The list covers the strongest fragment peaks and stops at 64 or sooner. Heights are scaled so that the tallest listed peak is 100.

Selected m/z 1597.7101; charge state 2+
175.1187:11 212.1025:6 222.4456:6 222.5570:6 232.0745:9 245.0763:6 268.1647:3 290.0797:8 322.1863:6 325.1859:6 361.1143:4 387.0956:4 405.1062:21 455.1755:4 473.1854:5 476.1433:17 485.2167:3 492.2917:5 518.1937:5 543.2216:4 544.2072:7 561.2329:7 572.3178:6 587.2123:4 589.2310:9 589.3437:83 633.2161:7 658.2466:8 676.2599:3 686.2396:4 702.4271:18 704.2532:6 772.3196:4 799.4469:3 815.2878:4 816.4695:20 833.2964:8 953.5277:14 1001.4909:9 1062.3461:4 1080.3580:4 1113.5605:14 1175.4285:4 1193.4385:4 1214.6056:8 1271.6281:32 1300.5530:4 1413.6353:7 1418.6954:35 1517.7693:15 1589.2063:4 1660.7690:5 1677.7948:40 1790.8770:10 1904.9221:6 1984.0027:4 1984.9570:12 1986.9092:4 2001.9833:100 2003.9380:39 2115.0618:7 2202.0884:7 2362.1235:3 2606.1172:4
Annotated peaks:
m/z 175.1187: y1
m/z 212.1025: int PN
m/z 232.0745: b2
m/z 245.0763: int ED
m/z 268.1647: int LPG
m/z 290.0797: int C[Carbamidomethyl]E
m/z 322.1863: y2
m/z 325.1859: int LPN
m/z 361.1143: b3
m/z 387.0956: int C[Carbamidomethyl]ED-H2O
m/z 405.1062: int C[Carbamidomethyl]ED
m/z 473.1854: int EDID
m/z 476.1433: b4
m/z 485.2167: int PNIC[Carbamidomethyl]
m/z 492.2917: y4
m/z 518.1937: int C[Carbamidomethyl]EDI
m/z 561.2329: a5
m/z 572.3178: y5-NH3
m/z 589.2310: b5
m/z 589.3437: y5
m/z 676.2599: a6
m/z 686.2396: b6-H2O
m/z 702.4271: y6
m/z 704.2532: b6
m/z 799.4469: y7-NH3
m/z 815.2878: b7-H2O
m/z 816.4695: y7
m/z 833.2964: b7
m/z 953.5277: y8
m/z 1001.4909: y17^2
m/z 1062.3461: b9-H2O
m/z 1080.3580: b9
m/z 1113.5605: y9
m/z 1175.4285: b10-H2O
m/z 1193.4385: b10
m/z 1214.6056: y10
m/z 1271.6281: y11
m/z 1418.6954: y12
m/z 1517.7693: y13
m/z 1589.2063: parent-NH3^2
m/z 1660.7690: y14-NH3
m/z 1677.7948: y14
m/z 1790.8770: y15
m/z 1904.9221: y16
m/z 1984.9570: y17-NH3
m/z 2001.9833: y17
m/z 2115.0618: y18
m/z 2202.0884: y19
m/z 2362.1235: y20
Assignment: AC[Carbamidomethyl]EDIDEC[Carbamidomethyl]SLPNIC[Carbamidomethyl]VFGTC[Carbamidomethyl]HNLPGLFR
Probability: 99%
Mods: carbamidomethylation on C2, carbamidomethylation on C8, carbamidomethylation on C14 and carbamidomethylation on C19; Formula: C135H208N38O44S4; Share of listed intensity explained: 85%; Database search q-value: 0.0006; From protein: Fibrillin-1 (FBN1, P35555); Residues: 1443-1469; Neutral mass: 3193.406 Da; Stretches of unproven order: A1-C2, G24-L25

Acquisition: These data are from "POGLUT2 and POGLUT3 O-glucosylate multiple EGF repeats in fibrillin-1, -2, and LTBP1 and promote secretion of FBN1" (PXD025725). The sample was obtained from Homo sapiens. Recorded for this sample: strain: HEK293T; material: recombinant protein purified from conditioned medium; genotype: wild type; protein: FBN1 N-terminal fragment. Digestion of the proteins employed trypsin. Peptides were fragmented with HCD and the spectra were recorded on Q Exactive.